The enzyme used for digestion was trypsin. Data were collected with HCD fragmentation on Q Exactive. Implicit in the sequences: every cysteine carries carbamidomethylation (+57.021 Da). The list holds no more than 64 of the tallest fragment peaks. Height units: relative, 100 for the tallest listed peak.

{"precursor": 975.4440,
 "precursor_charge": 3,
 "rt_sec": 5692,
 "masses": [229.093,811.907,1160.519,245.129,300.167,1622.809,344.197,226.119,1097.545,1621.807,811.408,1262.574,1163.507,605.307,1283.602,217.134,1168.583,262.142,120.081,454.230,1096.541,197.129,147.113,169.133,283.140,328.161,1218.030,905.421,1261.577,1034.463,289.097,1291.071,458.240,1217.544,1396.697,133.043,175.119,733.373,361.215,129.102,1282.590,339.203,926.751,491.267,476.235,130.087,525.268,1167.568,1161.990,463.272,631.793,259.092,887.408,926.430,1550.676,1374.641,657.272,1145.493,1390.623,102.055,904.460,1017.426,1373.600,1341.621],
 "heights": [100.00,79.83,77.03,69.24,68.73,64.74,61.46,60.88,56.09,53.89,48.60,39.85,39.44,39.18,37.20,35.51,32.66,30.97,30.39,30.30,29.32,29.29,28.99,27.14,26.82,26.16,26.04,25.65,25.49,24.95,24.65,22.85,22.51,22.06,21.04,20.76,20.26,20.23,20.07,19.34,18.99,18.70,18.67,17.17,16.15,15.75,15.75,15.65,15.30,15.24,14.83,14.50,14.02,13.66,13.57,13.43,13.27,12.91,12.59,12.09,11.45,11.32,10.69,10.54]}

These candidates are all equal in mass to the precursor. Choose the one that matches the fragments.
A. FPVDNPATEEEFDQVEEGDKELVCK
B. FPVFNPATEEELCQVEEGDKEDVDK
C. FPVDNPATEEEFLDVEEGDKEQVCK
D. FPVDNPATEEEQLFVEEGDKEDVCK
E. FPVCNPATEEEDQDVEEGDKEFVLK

The answer is FPVFNPATEEELCQVEEGDKEDVDK, option B.

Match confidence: very strong
Peak assignments: imm E at 102.055, imm F at 120.081, y1-H2O+ at 129.102, y1-NH3+ at 130.087, imm C(cam) at 133.043, y1+ at 147.113, internal PV-CO at 169.133, internal PV at 197.129, a2+ at 217.134, b2+ at 245.129, internal EE at 259.092, y2+ at 262.142, internal NPA at 283.140, internal CQ at 289.097, b3+ at 344.197, y3+ at 361.215, internal PVFN at 458.240, a4+ at 463.272, y4+ at 476.235, b4+ at 491.267, b5+ at 605.307, y11++ at 631.793, internal PATEEE at 657.272, y6+ at 733.373, y8-H2O+ at 887.408, y8+ at 905.421, y9-NH3+ at 1017.426, y9+ at 1034.463, y10-H2O+ at 1145.493, b20++ at 1160.519, y10+ at 1163.507, y21++ at 1217.544, b11+ at 1261.577, y11+ at 1262.574, y22++ at 1291.071, y12-NH3+ at 1373.600, b12+ at 1374.641, y12+ at 1390.623, y13+ at 1550.676